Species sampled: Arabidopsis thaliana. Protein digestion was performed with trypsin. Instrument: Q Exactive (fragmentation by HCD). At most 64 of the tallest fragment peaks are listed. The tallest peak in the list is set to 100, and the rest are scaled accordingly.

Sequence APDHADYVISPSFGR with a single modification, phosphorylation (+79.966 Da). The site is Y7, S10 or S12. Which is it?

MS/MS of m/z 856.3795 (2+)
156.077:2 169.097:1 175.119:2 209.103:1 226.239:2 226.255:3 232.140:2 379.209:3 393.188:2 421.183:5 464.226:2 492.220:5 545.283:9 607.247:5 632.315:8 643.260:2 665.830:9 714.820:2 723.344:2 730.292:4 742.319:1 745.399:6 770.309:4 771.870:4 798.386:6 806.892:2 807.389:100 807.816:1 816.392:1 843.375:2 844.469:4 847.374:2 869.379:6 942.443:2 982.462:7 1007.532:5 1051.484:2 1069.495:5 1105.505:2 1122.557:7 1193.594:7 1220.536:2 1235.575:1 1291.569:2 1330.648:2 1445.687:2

The ions y5 at 643.260 and b10 at 1069.495 fit S12 and not S10. The fragment evidence, b8 at 869.379, b9 at 982.462 and b10 at 1069.495, agrees with S12 but not with Y7. The modification is located at S12, i.e. APDHADYVISPS[Phospho]FGR.

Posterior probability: 99%
Peak assignments:
- b2, 169.097
- y1, 175.119
- HA internal, 209.103
- y2, 232.140
- y3, 379.209
- a4, 393.188
- b4, 421.183
- a5, 464.226
- b5, 492.220
- y5-H3PO4, 545.283
- b6, 607.247
- y6-H3PO4, 632.315
- y5, 643.260
- y12-H3PO4^2, 665.830
- y12^2, 714.820
- y13-H3PO4^2, 723.344
- y6, 730.292
- a7, 742.319
- y7-H3PO4, 745.399
- b7, 770.309
- y14-H3PO4^2, 771.870
- precursor-H3PO4^2, 807.389
- y7, 843.375
- y8-H3PO4, 844.469
- precursor-H2O^2, 847.374
- b8, 869.379
- y8, 942.443
- b9, 982.462
- y9-H3PO4, 1007.532
- b10-H2O, 1051.484
- b10, 1069.495
- y9, 1105.505
- y10-H3PO4, 1122.557
- y11-H3PO4, 1193.594
- y10, 1220.536
- b12-H3PO4, 1235.575
- y11, 1291.569
- y12-H3PO4, 1330.648
- y13-H3PO4, 1445.687